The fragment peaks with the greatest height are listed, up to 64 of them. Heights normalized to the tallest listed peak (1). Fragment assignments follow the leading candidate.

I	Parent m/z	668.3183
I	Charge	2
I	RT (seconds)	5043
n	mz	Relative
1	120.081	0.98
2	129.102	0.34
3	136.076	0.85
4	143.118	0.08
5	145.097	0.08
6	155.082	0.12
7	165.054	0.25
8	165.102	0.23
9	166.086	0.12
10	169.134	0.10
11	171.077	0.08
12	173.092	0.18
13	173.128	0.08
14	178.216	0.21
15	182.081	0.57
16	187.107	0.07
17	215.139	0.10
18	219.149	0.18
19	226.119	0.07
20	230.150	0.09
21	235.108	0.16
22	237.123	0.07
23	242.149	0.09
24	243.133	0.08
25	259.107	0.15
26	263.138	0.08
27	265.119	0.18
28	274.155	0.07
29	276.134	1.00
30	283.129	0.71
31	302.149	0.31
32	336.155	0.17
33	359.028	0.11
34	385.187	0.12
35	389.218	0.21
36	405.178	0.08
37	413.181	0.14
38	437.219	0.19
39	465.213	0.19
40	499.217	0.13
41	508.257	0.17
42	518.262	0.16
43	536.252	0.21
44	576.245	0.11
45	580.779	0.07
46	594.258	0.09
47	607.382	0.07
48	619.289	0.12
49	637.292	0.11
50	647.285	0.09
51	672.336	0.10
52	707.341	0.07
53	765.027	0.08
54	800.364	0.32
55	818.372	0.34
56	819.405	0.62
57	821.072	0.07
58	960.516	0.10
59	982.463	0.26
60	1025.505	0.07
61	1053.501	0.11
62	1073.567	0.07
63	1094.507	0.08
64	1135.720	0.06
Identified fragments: [(120.081, "immonium F"), (136.076, "immonium Y"), (145.097, "int. AT-CO"), (155.082, "int. PG"), (173.092, "int. AT"), (182.081, "y1"), (215.139, "int. IE-CO"), (235.108, "int. YA"), (242.149, "int. QI"), (243.133, "int. IE"), (259.107, "b2-NH3"), (265.119, "y2-H2O"), (276.134, "b2"), (283.129, "y2"), (302.149, "int. PGF"), (336.155, "y3-H2O"), (389.218, "b3"), (465.213, "int. PGFY"), (499.217, "y4-H2O"), (518.262, "b4"), (536.252, "int. PGFYA"), (672.336, "b6"), (800.364, "y7-H2O"), (818.372, "y7"), (819.405, "b7"), (982.463, "b8"), (1025.505, "a9"), (1053.501, "b9")]
Possible peptides:
1) FQIEPGFYATY (confidence 0.99)
Modifications: none
Bonds covered: 8 of 10
Measured neutral mass: 1334.622 Da
Stretches of unproven order: F1-Q2, P5-G6

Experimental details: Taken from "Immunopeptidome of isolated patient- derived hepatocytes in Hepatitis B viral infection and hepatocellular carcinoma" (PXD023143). This sample is of Homo sapiens origin. Conditions of this sample: extract: HLA-I bound peptides (immunoprecipitation). The peptides were not produced by a protease digestion step. The instrument was Orbitrap Fusion Lumos, and the fragmentation method was HCD.